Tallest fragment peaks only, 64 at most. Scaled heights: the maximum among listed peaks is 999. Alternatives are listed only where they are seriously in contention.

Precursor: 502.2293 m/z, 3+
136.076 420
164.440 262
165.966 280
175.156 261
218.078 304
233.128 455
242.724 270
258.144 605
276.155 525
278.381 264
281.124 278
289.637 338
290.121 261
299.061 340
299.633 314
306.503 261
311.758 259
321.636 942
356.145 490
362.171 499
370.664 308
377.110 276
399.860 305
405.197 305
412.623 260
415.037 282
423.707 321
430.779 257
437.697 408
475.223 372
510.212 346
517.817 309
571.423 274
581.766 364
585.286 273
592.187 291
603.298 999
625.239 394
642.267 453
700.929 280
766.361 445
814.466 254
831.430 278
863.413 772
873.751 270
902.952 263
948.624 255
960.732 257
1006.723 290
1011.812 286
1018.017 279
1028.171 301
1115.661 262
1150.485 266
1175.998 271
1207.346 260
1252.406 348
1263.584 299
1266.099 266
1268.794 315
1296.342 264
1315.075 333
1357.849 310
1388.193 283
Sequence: KHM(ox)NDPYTPEEK (confidence 90%)
PTMs: oxidation on M3; Monoisotopic mass: 1503.6664 Da; Error: -0.2 ppm; Explained intensity: 35%; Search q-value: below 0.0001; Residues the ladder does not order: K1-D5, T8-P9, E11-K12
Fragment ions:
276.16  y2 +EK
405.20  y3 +E
603.30  y5 +TP
766.36  y6 +Y
863.41  y7 +P
642.27  b5
321.64  b5++
258.14  y2-H2O
585.29  y5-H2O
510.21  b4-NH3
625.24  b5-NH3
356.15  internal PEE
362.17  internal PYT
377.11  internal M(ox)ND
136.08  Y immonium

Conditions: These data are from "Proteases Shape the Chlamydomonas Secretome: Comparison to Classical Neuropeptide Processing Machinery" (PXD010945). The sample is from Chlamydomonas reinhardtii. Sample details: material: soluble secretome of mating gametes; extract: SDS-PAGE gel slice, tryptic digest. Digested with trypsin. Acquired on Orbitrap Fusion.